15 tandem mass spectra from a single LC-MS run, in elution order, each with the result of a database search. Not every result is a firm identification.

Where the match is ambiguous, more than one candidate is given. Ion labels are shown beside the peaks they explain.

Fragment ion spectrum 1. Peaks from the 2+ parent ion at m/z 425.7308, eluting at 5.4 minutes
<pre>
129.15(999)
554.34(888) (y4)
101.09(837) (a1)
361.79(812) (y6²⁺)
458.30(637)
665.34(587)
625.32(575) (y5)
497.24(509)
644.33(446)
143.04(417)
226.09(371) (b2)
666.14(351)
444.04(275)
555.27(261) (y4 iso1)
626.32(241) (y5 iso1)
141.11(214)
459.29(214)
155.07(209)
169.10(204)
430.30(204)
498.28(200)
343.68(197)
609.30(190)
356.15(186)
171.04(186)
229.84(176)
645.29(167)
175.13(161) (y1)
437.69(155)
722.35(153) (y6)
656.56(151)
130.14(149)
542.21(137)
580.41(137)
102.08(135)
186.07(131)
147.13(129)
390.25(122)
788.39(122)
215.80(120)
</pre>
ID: QPAHLER, about even, 50%
Observed mass: 849.447 Da

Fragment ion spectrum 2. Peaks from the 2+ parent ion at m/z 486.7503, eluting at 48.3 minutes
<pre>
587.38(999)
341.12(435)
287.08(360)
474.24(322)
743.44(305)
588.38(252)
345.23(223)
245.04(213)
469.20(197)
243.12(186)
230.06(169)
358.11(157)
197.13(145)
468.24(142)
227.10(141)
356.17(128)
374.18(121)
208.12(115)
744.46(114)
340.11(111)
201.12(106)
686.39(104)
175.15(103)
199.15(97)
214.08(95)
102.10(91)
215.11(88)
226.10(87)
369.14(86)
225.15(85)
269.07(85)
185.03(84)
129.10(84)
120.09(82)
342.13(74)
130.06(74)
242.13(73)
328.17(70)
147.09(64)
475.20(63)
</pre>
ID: no reliable match
Observed mass: 971.486 Da

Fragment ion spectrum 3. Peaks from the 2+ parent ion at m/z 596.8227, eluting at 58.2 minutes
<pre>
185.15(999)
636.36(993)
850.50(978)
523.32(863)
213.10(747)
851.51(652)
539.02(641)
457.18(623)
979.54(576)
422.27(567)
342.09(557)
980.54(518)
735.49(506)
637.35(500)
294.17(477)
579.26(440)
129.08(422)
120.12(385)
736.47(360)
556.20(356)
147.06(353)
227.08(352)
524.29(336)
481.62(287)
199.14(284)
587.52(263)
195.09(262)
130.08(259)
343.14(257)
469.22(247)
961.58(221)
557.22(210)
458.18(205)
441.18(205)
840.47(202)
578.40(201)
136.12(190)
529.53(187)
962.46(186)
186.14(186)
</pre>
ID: unassigned
Observed mass: 1191.631 Da

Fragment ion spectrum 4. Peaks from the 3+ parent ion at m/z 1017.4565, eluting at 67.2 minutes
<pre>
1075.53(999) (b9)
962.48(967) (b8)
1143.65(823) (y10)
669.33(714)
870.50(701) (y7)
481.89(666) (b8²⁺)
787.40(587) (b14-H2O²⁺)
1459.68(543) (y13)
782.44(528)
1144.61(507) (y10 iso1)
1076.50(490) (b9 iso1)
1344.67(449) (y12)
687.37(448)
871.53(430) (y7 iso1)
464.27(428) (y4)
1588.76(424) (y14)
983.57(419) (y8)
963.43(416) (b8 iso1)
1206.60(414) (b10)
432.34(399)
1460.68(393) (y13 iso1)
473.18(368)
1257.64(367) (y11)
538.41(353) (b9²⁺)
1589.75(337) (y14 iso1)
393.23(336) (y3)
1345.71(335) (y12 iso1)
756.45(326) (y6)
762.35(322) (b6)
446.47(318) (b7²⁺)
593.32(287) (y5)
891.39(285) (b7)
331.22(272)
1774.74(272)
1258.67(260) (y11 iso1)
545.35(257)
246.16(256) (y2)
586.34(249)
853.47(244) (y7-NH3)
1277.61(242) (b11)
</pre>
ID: M[+15.9949]KEEEVEALMAGQEDSNGCINYEAFVK, highly likely, 90%
Source protein: Myosin light chain 1/3, skeletal muscle isoform (MYL1, P05976)
Organism: Homo sapiens
Observed mass: 3049.348 Da

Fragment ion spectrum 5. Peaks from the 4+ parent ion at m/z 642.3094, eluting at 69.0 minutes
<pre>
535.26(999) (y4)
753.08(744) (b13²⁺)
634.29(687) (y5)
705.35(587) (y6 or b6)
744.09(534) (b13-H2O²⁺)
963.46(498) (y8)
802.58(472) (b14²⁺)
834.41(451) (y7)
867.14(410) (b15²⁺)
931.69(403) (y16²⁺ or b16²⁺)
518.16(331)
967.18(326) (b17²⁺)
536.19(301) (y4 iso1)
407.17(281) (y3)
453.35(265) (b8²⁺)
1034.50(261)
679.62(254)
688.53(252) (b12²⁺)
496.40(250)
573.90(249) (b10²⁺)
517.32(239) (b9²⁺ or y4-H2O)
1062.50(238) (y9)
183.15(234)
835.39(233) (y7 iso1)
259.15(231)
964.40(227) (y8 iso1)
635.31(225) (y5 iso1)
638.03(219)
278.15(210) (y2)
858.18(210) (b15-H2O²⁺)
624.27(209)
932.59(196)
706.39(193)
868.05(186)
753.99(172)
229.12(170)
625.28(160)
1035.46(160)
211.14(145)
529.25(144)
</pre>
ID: KKM[+15.9949]DADLSQLQTEVEEAVQECR, highly likely, 90%
Source protein: Myosin-7 (MYH7, P12883)
Organism: Homo sapiens
Observed mass: 2565.208 Da

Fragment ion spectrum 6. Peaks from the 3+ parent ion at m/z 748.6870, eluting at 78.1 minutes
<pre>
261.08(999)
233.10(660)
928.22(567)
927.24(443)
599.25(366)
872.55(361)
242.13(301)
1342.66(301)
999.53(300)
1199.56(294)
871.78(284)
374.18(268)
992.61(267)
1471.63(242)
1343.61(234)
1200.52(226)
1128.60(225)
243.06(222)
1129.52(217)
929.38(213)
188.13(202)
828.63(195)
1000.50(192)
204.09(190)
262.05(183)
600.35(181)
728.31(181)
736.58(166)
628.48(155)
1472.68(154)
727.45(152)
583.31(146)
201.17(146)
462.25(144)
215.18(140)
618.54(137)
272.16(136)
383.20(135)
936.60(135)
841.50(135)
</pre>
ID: none found
Observed mass: 2243.039 Da

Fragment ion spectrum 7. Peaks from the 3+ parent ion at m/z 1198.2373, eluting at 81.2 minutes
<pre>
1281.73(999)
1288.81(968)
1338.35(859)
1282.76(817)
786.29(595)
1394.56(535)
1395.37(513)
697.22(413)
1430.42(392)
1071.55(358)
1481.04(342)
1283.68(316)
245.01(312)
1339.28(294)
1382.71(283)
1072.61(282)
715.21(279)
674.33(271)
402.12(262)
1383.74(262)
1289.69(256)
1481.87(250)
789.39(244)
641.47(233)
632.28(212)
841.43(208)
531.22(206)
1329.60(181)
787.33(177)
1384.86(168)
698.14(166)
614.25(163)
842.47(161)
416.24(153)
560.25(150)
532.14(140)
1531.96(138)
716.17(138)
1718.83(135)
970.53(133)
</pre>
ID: no confident match
Observed mass: 3591.690 Da

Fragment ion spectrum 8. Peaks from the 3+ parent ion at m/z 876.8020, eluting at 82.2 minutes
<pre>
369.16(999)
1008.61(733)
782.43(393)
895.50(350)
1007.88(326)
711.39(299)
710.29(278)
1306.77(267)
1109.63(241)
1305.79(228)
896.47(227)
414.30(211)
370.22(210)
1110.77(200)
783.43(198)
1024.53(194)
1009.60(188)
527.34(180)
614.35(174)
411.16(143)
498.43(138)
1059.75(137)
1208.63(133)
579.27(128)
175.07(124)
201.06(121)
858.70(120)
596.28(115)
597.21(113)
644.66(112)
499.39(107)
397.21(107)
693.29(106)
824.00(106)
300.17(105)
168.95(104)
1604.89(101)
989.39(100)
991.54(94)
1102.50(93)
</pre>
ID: no peptide assigned
Observed mass: 2627.384 Da

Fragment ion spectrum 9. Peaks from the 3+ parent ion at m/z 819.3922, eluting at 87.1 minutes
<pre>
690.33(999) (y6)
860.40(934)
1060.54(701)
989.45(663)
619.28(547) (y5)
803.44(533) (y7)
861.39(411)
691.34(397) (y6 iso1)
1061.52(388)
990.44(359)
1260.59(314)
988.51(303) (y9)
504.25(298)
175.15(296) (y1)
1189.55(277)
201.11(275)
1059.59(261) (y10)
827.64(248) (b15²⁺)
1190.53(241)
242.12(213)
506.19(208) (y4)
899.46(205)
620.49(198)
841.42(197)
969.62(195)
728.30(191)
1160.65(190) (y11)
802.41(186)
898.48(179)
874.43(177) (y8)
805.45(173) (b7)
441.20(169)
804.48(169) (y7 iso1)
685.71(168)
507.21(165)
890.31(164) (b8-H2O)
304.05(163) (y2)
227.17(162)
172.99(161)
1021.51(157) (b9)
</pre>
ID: EGMTKEECLQFTANALALAMER, highly likely, 90%
Source protein: Proteasome subunit beta type-6 (PSMB6, P28072)
Organism: Homo sapiens
Observed mass: 2455.155 Da

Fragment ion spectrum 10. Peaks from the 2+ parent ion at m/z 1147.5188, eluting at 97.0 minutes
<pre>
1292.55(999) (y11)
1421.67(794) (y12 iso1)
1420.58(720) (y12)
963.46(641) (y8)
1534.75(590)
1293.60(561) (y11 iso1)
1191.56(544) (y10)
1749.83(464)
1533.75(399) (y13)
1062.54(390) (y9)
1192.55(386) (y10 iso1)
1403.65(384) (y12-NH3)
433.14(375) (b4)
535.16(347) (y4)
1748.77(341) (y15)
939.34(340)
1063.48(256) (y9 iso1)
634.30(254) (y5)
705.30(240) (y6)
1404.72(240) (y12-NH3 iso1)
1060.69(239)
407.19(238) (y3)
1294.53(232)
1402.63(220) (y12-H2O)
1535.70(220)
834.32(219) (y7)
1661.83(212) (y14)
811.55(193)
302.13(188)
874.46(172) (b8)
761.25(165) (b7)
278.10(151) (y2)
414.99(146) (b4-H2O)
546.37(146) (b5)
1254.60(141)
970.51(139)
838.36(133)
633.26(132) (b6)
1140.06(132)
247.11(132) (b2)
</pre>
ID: MDADLSQLQTEVEEAVQECR, highly likely, 90%
Source protein: Myosin-7 (MYH7, P12883)
Organism: Homo sapiens
Observed mass: 2293.023 Da

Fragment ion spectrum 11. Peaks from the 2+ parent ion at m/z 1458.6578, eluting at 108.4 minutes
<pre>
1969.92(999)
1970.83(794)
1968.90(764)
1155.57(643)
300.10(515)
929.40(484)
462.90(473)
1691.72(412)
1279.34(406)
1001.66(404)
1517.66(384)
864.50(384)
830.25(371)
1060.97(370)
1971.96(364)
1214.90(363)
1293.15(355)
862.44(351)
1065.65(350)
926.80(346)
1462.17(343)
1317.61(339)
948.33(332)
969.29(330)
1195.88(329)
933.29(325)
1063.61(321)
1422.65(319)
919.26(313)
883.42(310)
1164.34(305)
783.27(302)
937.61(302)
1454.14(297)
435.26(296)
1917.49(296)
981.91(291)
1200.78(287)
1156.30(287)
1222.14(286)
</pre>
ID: no confident match
Observed mass: 2915.301 Da

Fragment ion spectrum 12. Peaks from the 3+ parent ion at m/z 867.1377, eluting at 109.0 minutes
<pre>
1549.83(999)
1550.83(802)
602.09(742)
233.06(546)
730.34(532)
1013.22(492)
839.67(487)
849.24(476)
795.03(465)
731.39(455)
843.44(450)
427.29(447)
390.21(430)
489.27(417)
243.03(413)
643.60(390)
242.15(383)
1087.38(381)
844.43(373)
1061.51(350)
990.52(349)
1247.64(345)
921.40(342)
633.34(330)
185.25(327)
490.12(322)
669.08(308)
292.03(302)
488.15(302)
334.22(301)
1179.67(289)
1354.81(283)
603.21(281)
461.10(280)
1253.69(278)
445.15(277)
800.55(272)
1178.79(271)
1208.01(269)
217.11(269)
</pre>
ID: unknown
Observed mass: 2598.391 Da

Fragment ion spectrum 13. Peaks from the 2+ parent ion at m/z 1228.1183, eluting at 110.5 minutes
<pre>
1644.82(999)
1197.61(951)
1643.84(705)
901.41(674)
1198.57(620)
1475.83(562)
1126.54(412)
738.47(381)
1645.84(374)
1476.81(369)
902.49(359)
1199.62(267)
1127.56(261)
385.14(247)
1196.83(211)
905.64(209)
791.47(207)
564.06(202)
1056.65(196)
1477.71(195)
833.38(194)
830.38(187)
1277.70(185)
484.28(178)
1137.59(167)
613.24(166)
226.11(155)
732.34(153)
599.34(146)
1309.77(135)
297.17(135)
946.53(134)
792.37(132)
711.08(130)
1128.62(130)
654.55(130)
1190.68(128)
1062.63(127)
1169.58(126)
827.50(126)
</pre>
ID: unknown
Observed mass: 2454.222 Da

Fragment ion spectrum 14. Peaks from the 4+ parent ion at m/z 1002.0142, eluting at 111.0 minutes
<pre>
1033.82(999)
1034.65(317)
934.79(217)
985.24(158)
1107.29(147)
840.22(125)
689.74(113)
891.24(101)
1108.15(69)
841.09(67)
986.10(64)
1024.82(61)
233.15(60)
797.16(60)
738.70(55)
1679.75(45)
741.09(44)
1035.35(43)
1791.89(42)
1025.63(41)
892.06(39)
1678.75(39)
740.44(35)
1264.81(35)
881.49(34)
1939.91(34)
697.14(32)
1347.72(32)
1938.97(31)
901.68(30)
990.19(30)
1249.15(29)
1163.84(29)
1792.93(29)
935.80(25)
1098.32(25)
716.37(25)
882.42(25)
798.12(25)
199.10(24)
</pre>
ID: unidentified
Observed mass: 4004.028 Da

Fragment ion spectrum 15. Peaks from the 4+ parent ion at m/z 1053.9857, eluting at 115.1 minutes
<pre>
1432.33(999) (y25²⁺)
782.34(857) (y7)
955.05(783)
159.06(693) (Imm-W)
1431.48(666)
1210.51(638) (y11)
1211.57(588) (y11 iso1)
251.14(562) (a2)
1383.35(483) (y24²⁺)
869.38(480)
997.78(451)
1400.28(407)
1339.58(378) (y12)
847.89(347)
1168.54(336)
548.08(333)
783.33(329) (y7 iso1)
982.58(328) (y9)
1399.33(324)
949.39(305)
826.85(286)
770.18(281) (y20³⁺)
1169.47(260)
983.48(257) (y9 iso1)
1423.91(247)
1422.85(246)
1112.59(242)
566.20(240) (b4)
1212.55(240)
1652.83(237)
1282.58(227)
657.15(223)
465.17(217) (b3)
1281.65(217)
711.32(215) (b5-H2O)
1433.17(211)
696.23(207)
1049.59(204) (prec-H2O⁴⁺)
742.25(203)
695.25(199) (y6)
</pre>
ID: DYWTYQGSFTTPPCEECIVWLLLKEPMTVSSDQM[+15.9949]AK, highly likely, 90%
Source protein: Carbonic anhydrase 3 (CA3, P07451)
Organism: Homo sapiens
Observed mass: 4211.914 Da

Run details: Origin (species): Homo sapiens. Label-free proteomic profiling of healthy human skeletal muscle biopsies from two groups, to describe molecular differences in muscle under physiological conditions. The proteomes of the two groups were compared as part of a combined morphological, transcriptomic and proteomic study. Protease: trypsin. The fragmentation method was HCD, and the measurements were made on Orbitrap Fusion Lumos. Expect fragment mass errors of up to 0.5 m/z.